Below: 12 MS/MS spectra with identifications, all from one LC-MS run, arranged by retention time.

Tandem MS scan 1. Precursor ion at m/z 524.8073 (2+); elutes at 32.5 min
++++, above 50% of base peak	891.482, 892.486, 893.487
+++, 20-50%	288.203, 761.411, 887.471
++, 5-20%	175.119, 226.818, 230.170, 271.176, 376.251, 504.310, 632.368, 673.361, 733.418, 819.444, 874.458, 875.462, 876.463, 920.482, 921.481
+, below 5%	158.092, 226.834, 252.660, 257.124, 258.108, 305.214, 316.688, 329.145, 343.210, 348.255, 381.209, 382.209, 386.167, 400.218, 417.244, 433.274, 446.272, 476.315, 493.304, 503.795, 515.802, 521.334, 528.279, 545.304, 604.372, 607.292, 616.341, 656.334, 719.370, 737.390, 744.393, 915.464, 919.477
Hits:
1. [+304.2071]-AGAQELR, 99%
Mods: a TMTpro tag on the N-terminus; Calculated mass: 1047.5997 Da; Bond coverage: 6 of 6; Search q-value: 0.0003; Order taken from the database: none
Interpreted peaks: y1 (175.12); y2 (288.20); y3 (417.24); y4 (545.30); y5 (616.34); y6 (673.36); b1 (376.25); b2 (433.27); b3 (504.31); b4 (632.37); b5 (761.41); y1-17 (158.09); y2-17 (271.18); y3-17 (400.22); y4-17 (528.28); y6-17 (656.33); a1 (348.26); a3 (476.32); a4 (604.37); a5 (733.42); parent-18^2 (515.80); int. GAQ (257.12); int. AQE (329.15); int. GAQE (386.17); intact tag (305.21)

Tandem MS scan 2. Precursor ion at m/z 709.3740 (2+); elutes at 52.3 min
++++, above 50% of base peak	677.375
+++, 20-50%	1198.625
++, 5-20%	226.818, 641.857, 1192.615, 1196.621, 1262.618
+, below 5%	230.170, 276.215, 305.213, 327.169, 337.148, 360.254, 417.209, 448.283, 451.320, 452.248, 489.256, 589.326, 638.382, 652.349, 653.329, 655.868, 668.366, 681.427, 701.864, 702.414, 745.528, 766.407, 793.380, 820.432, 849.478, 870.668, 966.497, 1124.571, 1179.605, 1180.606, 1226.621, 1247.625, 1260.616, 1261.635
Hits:
1. [+304.2071]-M[+15.9949]NSLFASTAR, 90%
Mods: a TMTpro tag on the N-terminus and oxidation on M1; Calculated mass: 1416.7356 Da; Bond coverage: 3 of 9; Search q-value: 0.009; Order taken from the database: N2-S3, F5-R10
Interpreted peaks: y6 (652.35); y9 (966.50); b1 (452.25); b3 (653.33); b4 (766.41); y4-17 (417.21); b3-64 (589.33); b5-64 (849.48); b9-17 (1226.62); parent-64^2 (677.38); intact tag (305.21)

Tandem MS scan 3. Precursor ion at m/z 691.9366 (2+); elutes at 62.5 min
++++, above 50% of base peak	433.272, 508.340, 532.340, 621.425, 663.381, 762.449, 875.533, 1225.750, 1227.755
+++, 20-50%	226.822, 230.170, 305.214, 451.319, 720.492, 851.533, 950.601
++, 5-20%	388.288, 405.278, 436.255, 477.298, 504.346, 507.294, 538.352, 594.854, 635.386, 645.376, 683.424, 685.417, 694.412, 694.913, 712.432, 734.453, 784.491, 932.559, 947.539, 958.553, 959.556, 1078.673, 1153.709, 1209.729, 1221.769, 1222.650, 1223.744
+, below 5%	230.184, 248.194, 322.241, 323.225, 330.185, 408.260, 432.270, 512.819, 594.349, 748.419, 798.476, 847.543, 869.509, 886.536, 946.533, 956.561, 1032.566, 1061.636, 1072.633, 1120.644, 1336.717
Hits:
1. [+304.2071]-QVMVIGK[+304.2071], 99%
Mods: a TMTpro tag on the N-terminus and a TMTpro tag on K7; Calculated mass: 1381.8612 Da; Bond coverage: 6 of 6; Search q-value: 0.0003; Order taken from the database: none
Interpreted peaks: y1 (451.32); y2 (508.34); y3 (621.43); y4 (720.49); y5 (851.53); y6 (950.60); b1 (433.27); b2 (532.34); b3 (663.38); b4 (762.45); b5 (875.53); b6 (932.56); b3-18 (645.38); a1 (405.28); a2 (504.35); a3 (635.39); a4 (734.45); a5 (847.54); parent-17^2 (683.42); int. VMV (330.19); intact tag (305.21)

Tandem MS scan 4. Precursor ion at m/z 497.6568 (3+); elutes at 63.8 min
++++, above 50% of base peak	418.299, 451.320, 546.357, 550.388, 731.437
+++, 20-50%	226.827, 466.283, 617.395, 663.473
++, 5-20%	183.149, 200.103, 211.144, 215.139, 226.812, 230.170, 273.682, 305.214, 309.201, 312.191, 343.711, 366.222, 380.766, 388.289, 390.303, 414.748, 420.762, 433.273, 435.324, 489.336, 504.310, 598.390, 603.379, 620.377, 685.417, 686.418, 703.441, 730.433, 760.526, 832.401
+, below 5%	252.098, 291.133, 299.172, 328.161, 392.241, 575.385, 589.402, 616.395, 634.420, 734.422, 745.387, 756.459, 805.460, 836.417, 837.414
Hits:
1. [+304.2071]-IQANPLVK[+304.2071], 99%
Mods: a TMTpro tag on the N-terminus and a TMTpro tag on K8; Calculated mass: 1489.9477 Da; Bond coverage: 7 of 7; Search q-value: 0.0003; Order taken from the database: none
Interpreted peaks: y1 (451.32); y2 (550.39); y3 (663.47); y4 (760.53); y4^2 (380.77); b1 (418.30); b2 (546.36); b3 (617.40); b4 (731.44); a1 (390.30); a3 (589.40); a4 (703.44); int. PL-28 (183.15); int. QA (200.10); int. PL (211.14); intact tag (305.21)

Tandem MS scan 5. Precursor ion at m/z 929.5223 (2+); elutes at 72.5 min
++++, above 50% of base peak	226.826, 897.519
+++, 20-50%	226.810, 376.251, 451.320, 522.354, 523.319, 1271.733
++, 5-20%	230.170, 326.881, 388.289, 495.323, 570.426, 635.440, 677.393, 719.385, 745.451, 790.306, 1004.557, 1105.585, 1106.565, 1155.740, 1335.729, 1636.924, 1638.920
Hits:
1. [+304.2071]-AFPGLNGM[+15.9949]DLAK[+304.2071], 99%
Mods: a TMTpro tag on the N-terminus, oxidation on M8 and a TMTpro tag on K12; Calculated mass: 1857.0316 Da; Bond coverage: 6 of 11; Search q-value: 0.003; Order taken from the database: P3-G4, L5-D9
Interpreted peaks: y1 (451.32); y2 (522.35); y3 (635.44); y10 (1335.73); b1 (376.25); b2 (523.32); b4 (677.39); y10-64 (1271.73); a2 (495.32); parent-64^2 (897.52)

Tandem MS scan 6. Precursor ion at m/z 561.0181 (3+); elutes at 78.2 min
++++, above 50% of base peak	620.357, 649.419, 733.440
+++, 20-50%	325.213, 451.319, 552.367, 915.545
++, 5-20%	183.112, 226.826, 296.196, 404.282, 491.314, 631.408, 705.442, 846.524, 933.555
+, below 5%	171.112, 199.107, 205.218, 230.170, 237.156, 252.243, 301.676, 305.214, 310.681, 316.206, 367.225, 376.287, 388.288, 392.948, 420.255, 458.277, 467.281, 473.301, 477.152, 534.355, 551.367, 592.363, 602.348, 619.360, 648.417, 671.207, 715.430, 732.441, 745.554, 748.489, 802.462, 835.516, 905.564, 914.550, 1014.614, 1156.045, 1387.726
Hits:
1. [+304.2071]-VSELLSVPTK[+304.2071], 99%
Mods: a TMTpro tag on the N-terminus and a TMTpro tag on K10; Calculated mass: 1680.0319 Da; Bond coverage: 9 of 9; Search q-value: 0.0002; Order taken from the database: none
Interpreted peaks: y1 (451.32); y2 (552.37); y3 (649.42); y3^2 (325.21); y4 (748.49); y5 (835.52); b1 (404.28); b2 (491.31); b3 (620.36); b4 (733.44); b5 (846.52); b6 (933.56); y2-18 (534.36); y3-18 (631.41); y3-18^2 (316.21); b2-18 (473.30); b3-18 (602.35); b4-18 (715.43); b6-18 (915.55); b7-18 (1014.61); a1 (376.29); a3 (592.36); a4 (705.44); a6 (905.56); int. PT-28 (171.11); int. PT (199.11); intact tag (305.21)

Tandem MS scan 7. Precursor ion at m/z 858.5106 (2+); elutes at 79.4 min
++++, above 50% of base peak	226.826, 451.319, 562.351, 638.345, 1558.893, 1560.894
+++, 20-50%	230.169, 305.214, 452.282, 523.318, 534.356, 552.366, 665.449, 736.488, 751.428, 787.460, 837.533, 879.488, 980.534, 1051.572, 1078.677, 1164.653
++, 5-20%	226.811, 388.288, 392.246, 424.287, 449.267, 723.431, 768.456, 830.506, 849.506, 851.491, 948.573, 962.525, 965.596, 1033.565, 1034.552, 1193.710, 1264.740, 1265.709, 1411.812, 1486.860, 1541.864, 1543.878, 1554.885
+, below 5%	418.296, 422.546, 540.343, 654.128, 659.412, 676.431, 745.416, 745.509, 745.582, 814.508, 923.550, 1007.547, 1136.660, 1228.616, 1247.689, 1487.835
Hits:
1. [+304.2071]-FADLQTALTK[+304.2071], 99%
Mods: a TMTpro tag on the N-terminus and a TMTpro tag on K10; Calculated mass: 1715.0115 Da; Bond coverage: 9 of 9; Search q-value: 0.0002; Order taken from the database: none
Interpreted peaks: y1 (451.32); y2 (552.37); y3 (665.45); y4 (736.49); y5 (837.53); y6 (965.60); y7 (1078.68); y8 (1193.71); y9 (1264.74); b1 (452.28); b2 (523.32); b3 (638.35); b4 (751.43); b5 (879.49); b6 (980.53); b7 (1051.57); b8 (1164.65); b9 (1265.71); y2-18 (534.36); y6-17 (948.57); b6-18 (962.53); b7-18 (1033.57); b7-17 (1034.55); b9-18 (1247.69); a1 (424.29); a4 (723.43); a5 (851.49); a8 (1136.66); parent-18^2 (849.51); intact tag (305.21)

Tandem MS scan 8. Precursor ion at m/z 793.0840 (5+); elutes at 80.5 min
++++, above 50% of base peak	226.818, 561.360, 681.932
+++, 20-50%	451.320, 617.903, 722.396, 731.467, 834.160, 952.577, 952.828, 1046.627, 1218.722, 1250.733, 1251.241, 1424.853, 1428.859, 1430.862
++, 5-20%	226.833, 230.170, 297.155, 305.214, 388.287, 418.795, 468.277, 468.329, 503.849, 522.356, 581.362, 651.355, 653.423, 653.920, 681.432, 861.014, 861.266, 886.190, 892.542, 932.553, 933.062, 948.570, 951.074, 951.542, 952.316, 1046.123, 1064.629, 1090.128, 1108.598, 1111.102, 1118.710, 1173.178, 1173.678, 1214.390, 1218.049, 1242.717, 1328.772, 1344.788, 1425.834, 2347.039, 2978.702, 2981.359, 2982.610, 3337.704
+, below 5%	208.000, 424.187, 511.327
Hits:
1. [+304.2071]-K[+304.2071]VVADIAGVPAQINIAEVRK[+304.2071]PELDAK[+304.2071], 90%
Mods: a TMTpro tag on the N-terminus, a TMTpro tag on K1, a TMTpro tag on K20 and a TMTpro tag on K26; Calculated mass: 3960.3882 Da; Bond coverage: 12 of 25; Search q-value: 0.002; Order taken from the database: K1-V2, P10-I13, N14-I15, A16-D24
Interpreted peaks: y1 (451.32); y2 (522.36); y11^2 (932.55); y13^2 (1046.12); y17^2 (1250.73); y17^3 (834.16); y19^2 (1328.77); y19^3 (886.19); b2^2 (418.80); b3^2 (468.33); b4^2 (503.85); b5^2 (561.36); b6^2 (617.90); b7^2 (653.42); b8^2 (681.93); b9^2 (731.47); int. PAQ (297.16); intact tag (305.21); b7^2 isotope (653.92); y11^2 isotope (933.06); y17^2 isotope (1251.24)

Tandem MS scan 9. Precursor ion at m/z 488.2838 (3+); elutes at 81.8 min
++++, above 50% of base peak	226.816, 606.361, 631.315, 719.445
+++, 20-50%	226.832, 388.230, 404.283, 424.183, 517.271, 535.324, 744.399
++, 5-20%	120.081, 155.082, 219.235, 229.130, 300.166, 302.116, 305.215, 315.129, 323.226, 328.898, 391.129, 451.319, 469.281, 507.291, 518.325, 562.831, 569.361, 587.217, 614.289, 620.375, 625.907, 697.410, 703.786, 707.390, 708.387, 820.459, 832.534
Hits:
1. [+304.2071]-VMALINEAAAR, 99%
Mods: a TMTpro tag on the N-terminus; Calculated mass: 1461.8298 Da; Bond coverage: 7 of 10; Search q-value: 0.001; Order taken from the database: A8-R11
Interpreted peaks: y4 (388.23); y5 (517.27); y6 (631.32); y7 (744.40); b1 (404.28); b2 (535.32); b3 (606.36); b4 (719.45); b5 (832.53); y2-17 (229.13); y3-17 (300.17); y6-17 (614.29); int. NEA (315.13); intact tag (305.22)

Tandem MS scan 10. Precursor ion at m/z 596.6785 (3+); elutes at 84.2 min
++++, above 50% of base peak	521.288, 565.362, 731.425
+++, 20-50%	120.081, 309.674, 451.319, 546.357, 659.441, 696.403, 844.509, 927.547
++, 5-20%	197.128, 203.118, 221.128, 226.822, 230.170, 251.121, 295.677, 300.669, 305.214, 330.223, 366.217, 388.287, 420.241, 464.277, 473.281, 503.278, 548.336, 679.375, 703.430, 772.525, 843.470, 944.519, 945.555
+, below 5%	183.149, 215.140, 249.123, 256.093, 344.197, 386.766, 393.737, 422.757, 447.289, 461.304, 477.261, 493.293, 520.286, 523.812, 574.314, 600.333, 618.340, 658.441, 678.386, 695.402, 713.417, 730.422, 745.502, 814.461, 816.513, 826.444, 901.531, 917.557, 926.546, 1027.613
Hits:
1. [+304.2071]-DTPILTFMNK[+304.2071], 99%
Mods: a TMTpro tag on the N-terminus and a TMTpro tag on K10; Calculated mass: 1787.0148 Da; Bond coverage: 9 of 9; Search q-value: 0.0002; Order taken from the database: none
Interpreted peaks: y1 (451.32); y2 (565.36); y3 (696.40); y4 (843.47); y5 (944.52); b1 (420.24); b2 (521.29); b3 (618.34); b4 (731.43); b5 (844.51); b6 (945.56); y2-17 (548.34); y3-17 (679.38); y4-17 (826.44); b2-18 (503.28); b3-18 (600.33); b4-18 (713.42); b6-18 (927.55); a2 (493.29); a4 (703.43); a5 (816.51); a6 (917.56); int. LT-18 (197.13); int. LT (215.14); int. TF-28 (221.13); int. TF (249.12); imm(F) (120.08); intact tag (305.21)

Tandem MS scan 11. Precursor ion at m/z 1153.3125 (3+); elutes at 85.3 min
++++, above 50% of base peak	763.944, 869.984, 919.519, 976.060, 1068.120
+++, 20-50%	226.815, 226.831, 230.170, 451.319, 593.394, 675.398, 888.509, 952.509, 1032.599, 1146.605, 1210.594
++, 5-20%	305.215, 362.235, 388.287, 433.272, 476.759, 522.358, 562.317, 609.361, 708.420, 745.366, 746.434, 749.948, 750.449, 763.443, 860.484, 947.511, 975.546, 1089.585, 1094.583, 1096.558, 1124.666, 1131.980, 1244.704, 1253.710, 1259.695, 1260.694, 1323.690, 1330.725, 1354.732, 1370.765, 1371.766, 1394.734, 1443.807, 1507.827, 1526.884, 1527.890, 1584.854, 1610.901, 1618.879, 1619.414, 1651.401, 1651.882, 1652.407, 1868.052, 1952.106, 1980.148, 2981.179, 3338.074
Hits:
1. [+304.2071]-GAELANSFK[+304.2071]PDVIIALGGGSPM[+15.9949]DAAK[+304.2071], 99%
Mods: a TMTpro tag on the N-terminus, a TMTpro tag on K9, oxidation on M22 and a TMTpro tag on K26; Calculated mass: 3456.9108 Da; Bond coverage: 21 of 25; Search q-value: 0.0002; Order taken from the database: P10-D11, G19-S20, P21-M22
Interpreted peaks: y1 (451.32); y2 (522.36); y3 (593.39); y4 (708.42); y6 (952.51); y6^2 (476.76); y8 (1096.56); y10 (1210.59); y11 (1323.69); y12 (1394.73); b1 (362.24); b2 (433.27); b3 (562.32); b4 (675.40); b5 (746.43); b6 (860.48); b7 (947.51); b8 (1094.58); b9 (1526.88); b9^2 (763.94); b11^2 (869.98); b12^2 (919.52); b13^2 (976.06); b14^2 (1032.60); b15^2 (1068.12); b16^2 (1124.67); b20^2 (1253.71); y6-64 (888.51); y7-64 (975.55); y9-64 (1089.59); y10-64 (1146.61); y11-64 (1259.70); y12-64 (1330.73); y13-64 (1443.81); y17-64 (1868.05); b20-18^2 (1244.70); parent-64^3 (1131.98); int. PDVIIA (609.36); intact tag (305.22); y11-64 isotope (1260.69); b9 isotope (1527.89)

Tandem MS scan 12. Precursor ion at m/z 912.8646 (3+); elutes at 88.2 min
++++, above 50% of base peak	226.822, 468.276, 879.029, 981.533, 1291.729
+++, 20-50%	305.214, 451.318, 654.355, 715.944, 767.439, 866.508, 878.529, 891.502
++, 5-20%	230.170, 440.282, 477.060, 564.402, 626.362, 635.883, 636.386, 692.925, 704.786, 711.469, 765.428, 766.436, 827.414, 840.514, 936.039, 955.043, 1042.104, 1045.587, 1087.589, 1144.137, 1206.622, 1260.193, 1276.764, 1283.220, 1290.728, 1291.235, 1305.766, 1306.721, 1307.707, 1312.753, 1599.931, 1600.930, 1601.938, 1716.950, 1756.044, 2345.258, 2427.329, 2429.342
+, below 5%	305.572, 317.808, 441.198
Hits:
1. [+304.2071]-YWLVDPLDGTK[+304.2071]EFIK[+304.2071], 99%
Mods: a TMTpro tag on the N-terminus, a TMTpro tag on K11 and a TMTpro tag on K15; Calculated mass: 2735.5720 Da; Bond coverage: 10 of 14; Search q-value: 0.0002; Order taken from the database: P6-D8, G9-K11
Interpreted peaks: y1 (451.32); y2 (564.40); y3 (711.47); y4 (840.51); y7^2 (715.94); y10 (1756.04); y10^2 (878.53); y11^2 (936.04); b1 (468.28); b2 (654.36); b3 (767.44); b4 (866.51); b5 (981.53); a1 (440.28); a2 (626.36); int. DPLD (441.20); intact tag (305.21); y10^2 isotope (879.03)

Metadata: The proteins were cleaved with trypsin. Instrument = Orbitrap Fusion Lumos.